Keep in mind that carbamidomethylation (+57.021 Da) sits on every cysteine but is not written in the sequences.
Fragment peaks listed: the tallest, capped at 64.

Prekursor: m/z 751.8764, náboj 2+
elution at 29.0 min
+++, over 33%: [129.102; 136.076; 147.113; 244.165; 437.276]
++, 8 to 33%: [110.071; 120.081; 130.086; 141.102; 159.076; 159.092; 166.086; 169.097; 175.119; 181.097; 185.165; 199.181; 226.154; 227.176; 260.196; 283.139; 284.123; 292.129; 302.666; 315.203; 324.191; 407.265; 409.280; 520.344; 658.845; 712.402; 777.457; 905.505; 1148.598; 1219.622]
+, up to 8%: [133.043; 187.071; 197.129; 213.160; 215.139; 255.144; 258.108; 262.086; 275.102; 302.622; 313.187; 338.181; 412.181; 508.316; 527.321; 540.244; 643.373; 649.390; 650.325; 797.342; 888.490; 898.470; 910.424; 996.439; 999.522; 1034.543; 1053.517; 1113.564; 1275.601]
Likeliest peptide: DAPANEQQELFIK, secure, 99%
PTMs: none
Calculated monoisotopic mass: 1501.7413 Da
Mass error: -2.0 ppm
Cleavages seen: 11 of 12
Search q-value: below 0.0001
Protein match: Serine/threonine protein phosphatase 2A regulatory subunit (EmuJ_000253800, A0A087W246)
Protein positions: 43-55
Protein's organism: Echinococcus multilocularis
Neutral mass: 1501.738 Da
Order taken from the database: D1-A2
Ions assigned:
mz,ion
120.08,immonium F
129.10,y1-H2O
130.09,y1-NH3
147.11,y1
159.08,a2
187.07,b2
260.20,y2
283.14,int(PAN)
284.12,b3
407.27,y3
412.18,int(PANE)
520.34,y4
540.24,int(PANEQ)
649.39,y5
650.33,y11-NH3^2
658.85,y11^2
777.46,y6
888.49,y7-NH3
905.51,y7
1034.54,y8
1148.60,y9
1219.62,y10

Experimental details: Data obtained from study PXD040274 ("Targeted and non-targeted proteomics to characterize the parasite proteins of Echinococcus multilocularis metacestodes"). Sample: Echinococcus multilocularis. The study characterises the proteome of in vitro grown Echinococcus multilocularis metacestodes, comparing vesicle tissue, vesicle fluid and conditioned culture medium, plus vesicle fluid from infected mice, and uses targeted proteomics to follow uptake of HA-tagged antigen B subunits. Sample details: material: metacestode vesicle tissue; method: nanoLC C18, Q Exactive, data-dependent label-free. The peptides result from digestion with trypsin. Method used for fragmentation: HCD.